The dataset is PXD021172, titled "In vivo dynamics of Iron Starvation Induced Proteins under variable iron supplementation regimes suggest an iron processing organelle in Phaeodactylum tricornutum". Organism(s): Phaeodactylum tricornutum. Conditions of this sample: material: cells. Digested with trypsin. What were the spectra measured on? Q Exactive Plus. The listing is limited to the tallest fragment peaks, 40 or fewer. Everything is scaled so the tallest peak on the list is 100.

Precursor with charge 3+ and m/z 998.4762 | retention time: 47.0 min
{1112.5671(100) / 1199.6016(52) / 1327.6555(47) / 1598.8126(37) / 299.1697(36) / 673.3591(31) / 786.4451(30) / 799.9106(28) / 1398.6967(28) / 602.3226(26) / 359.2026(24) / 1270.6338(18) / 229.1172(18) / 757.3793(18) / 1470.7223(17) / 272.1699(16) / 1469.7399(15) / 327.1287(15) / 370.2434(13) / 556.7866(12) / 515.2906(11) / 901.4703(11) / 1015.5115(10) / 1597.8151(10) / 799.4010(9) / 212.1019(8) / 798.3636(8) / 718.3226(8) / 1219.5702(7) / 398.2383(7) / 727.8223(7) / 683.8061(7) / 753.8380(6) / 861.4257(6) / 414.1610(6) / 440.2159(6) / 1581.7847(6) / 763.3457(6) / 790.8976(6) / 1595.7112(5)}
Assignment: IDVDTGRPM(+15.99)FAM(+15.99)SAAAGASPNDLASGVSPR 99%
Elemental formula: C124H201N37O45S2 | Theoretical neutral mass: 2992.4019 Da | Explained intensity: 74% | Cleavages seen: 18 of 29 | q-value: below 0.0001 | Neutral mass: 2992.407 Da
Identified fragments:
y11+: 1112.5671
y12+: 1199.6016
y14+: 1327.6555
y7+: 673.3591
y8+: 786.4451
y15+: 1398.6967
y6+: 602.3226
y3+: 359.2026
y13+: 1270.6338
b2+: 229.1172
b7+: 757.3793
y2+: 272.1699
y16+: 1469.7399
internal PND: 327.1287
y11++: 556.7866
y5+: 515.2906
y9+: 901.4703
y10+: 1015.5115
internal PN: 212.1019
b15++: 798.3636
b13-H2O++: 718.3226
b11+: 1219.5702
b12++: 683.8061
b14-H2O++: 753.8380
internal SPND: 414.1610
internal PNDL: 440.2159
b15+: 1595.7112